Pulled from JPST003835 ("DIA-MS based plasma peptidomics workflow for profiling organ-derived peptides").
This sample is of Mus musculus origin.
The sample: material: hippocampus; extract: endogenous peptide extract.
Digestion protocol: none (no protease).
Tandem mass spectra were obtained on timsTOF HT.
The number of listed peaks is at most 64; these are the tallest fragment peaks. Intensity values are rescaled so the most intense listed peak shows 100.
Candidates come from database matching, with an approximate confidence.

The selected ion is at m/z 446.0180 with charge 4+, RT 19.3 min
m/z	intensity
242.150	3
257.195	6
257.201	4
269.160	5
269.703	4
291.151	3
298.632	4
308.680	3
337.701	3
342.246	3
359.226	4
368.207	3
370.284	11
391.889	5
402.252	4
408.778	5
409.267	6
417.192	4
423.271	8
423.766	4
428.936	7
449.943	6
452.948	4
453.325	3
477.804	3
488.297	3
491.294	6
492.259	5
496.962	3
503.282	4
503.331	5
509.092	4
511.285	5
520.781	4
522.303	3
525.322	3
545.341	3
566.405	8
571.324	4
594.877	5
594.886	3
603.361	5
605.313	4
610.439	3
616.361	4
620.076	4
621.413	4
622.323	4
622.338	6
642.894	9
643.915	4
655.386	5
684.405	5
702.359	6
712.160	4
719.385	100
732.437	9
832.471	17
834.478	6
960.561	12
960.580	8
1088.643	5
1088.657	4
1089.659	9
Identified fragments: y_5 at 622.338, y_6 +P at 719.385, y_7 +I at 832.471, y_8 +K at 960.561, y_9 +K at 1088.657, y_11²⁺ +PV at 642.894, y_11³⁺ at 428.936, y_5-NH3 at 605.313, y_6-NH3 at 702.359, int(PNR) at 368.207, int(KKI) at 370.284, int(PVKKI) at 566.405, int(PAPVKK) at 621.413
Match: SLQPAPVKKIPNRYLG
Confidence in the match: very likely
Modified residues: none | Chemical formula: C82H137N23O21 | Calculated mass: 1780.0359 Da | Share of listed intensity explained: 45% | Backbone bonds with an ion: 6 of 15 | From protein: Xaa-Pro aminopeptidase 3 (Xpnpep3, B7ZMP1) | Location: 32-47 | Precursor neutral mass: 1780.043 Da | Residues the ladder does not order: S1-A5, P6-V7, N12-G16